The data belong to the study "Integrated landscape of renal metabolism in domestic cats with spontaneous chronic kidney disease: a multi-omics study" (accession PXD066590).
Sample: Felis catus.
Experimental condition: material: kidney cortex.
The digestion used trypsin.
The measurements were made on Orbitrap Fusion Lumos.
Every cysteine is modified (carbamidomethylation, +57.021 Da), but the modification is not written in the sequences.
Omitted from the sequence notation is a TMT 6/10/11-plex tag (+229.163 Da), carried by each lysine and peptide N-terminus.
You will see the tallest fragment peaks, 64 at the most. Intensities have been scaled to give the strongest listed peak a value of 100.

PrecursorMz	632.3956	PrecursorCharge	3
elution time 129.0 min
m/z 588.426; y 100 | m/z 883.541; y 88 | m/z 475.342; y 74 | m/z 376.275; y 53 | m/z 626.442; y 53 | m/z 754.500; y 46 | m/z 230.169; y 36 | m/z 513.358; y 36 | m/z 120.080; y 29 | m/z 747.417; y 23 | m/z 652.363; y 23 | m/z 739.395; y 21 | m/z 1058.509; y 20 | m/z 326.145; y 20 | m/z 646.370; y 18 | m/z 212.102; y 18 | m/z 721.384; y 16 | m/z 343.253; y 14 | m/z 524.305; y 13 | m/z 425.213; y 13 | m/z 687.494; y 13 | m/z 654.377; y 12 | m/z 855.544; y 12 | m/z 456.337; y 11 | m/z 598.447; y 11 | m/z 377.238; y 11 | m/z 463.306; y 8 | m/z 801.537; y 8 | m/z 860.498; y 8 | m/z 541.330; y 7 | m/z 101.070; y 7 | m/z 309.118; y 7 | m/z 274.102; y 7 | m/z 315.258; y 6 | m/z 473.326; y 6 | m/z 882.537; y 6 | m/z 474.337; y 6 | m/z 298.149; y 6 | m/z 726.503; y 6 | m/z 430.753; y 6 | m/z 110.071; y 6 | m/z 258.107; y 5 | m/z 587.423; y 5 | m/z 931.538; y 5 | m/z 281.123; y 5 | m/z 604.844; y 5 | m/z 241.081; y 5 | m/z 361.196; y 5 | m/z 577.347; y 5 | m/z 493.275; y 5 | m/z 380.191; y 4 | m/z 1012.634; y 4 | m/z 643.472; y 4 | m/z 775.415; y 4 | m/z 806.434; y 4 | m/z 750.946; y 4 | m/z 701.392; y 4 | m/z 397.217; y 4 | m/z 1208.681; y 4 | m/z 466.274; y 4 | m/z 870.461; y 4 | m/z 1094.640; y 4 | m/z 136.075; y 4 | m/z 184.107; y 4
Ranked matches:
* ILGIQEPNNVIVK: 0.99
PTMs: only the fixed ones; Molecular formula: C81[13C]8H153N19[15N]2O23; Calculated mass: 1894.1657 Da; Precursor error: -0.4 ppm; Share of listed intensity explained: 65%; Protein's organism: Felis catus; Measured neutral mass: 1894.165 Da; Residues the ladder does not order: P7-N8
Peaks accounted for:
m/z 588.426; y 100; assignment y3 | m/z 883.541; y 88; assignment b6 | m/z 475.342; y 74; assignment y2 | m/z 376.275; y 53; assignment y1 | m/z 626.442; y 53; assignment b4 | m/z 754.500; y 46; assignment b5 | m/z 230.169; y 36; assignment whole tag | m/z 513.358; y 36; assignment b3 | m/z 120.080; y 29; assignment ? | m/z 747.417; y 23; assignment ? | m/z 652.363; y 23; assignment ? | m/z 739.395; y 21; assignment ? | m/z 1058.509; y 20; assignment ? | m/z 326.145; y 20; assignment PNN internal | m/z 646.370; y 18; assignment ? | m/z 212.102; y 18; assignment PN internal | m/z 721.384; y 16; assignment ? | m/z 343.253; y 14; assignment b1 | m/z 524.305; y 13; assignment ? | m/z 425.213; y 13; assignment PNNV internal | m/z 687.494; y 13; assignment y4 | m/z 654.377; y 12; assignment ? | m/z 855.544; y 12; assignment a6 | m/z 456.337; y 11; assignment b2 | m/z 598.447; y 11; assignment a4 | m/z 377.238; y 11; assignment ? | m/z 463.306; y 8; assignment ? | m/z 801.537; y 8; assignment y5 | m/z 860.498; y 8; assignment ? | m/z 541.330; y 7; assignment ? | m/z 101.070; y 7; assignment Imm-Q | m/z 309.118; y 7; assignment ? | m/z 274.102; y 7; assignment ? | m/z 315.258; y 6; assignment a1 | m/z 473.326; y 6; assignment ? | m/z 882.537; y 6; assignment ? | m/z 474.337; y 6; assignment ? | m/z 298.149; y 6; assignment ? | m/z 726.503; y 6; assignment a5 | m/z 430.753; y 6; assignment ? | m/z 110.071; y 6; assignment ? | m/z 258.107; y 5; assignment QE internal | m/z 587.423; y 5; assignment ? | m/z 931.538; y 5; assignment ? | m/z 281.123; y 5; assignment ? | m/z 604.844; y 5; assignment ? | m/z 241.081; y 5; assignment ? | m/z 361.196; y 5; assignment ? | m/z 577.347; y 5; assignment ? | m/z 493.275; y 5; assignment ? | m/z 380.191; y 4; assignment ? | m/z 1012.634; y 4; assignment y7 | m/z 643.472; y 4; assignment ? | m/z 775.415; y 4; assignment ? | m/z 806.434; y 4; assignment ? | m/z 750.946; y 4; assignment ? | m/z 701.392; y 4; assignment ? | m/z 397.217; y 4; assignment ? | m/z 1208.681; y 4; assignment b9 | m/z 466.274; y 4; assignment ? | m/z 870.461; y 4; assignment ? | m/z 1094.640; y 4; assignment b8 | m/z 136.075; y 4; assignment ? | m/z 184.107; y 4; assignment PN-CO internal